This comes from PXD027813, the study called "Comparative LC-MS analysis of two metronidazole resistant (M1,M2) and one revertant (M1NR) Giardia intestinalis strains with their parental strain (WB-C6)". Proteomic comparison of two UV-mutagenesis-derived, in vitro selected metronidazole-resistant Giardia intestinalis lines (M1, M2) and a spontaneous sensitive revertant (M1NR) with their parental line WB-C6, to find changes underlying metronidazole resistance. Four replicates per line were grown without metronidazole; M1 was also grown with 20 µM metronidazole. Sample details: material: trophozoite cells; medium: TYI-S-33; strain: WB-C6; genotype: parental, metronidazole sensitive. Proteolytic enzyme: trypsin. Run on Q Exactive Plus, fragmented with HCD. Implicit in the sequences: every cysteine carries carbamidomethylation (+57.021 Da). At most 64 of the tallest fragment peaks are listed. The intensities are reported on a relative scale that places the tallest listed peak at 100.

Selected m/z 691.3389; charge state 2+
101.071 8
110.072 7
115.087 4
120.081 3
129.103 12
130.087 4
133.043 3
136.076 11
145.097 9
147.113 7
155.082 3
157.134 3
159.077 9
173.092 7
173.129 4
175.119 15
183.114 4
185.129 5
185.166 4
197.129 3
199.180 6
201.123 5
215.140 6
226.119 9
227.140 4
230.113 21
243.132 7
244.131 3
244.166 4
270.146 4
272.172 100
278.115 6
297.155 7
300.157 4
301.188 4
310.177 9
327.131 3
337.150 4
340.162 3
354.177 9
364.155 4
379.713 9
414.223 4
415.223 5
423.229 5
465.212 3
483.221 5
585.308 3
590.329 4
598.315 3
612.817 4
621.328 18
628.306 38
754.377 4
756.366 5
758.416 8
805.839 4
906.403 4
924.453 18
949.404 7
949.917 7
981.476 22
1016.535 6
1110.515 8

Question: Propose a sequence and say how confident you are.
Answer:
1. SAIEGPAQPGSDPR	99%

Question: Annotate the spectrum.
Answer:
- immonium Q, 101.071
- internal GP, 155.082
- internal AI-CO, 157.134
- b2+, 159.077
- y1+, 175.119
- internal AI, 185.129
- internal IE-CO, 215.140
- internal QP, 226.119
- internal IE, 243.132
- a3+, 244.166
- y2+, 272.172
- internal PAQ, 297.155
- internal IEG, 300.157
- internal GPAQ, 354.177
- y6+, 628.306
- b8+, 754.377
- y7+, 756.366
- y9+, 924.453
- y10+, 981.476
- b12+, 1110.515

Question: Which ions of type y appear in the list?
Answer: y1, y2, y6, y7, y9 and y10.

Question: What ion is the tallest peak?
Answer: The peak at m/z 272.172 comes from y2+, that is, the last 2 residues (PR), charge 1+.

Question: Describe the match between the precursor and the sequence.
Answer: -0.1 ppm, based on a calculated m/z of 691.3390.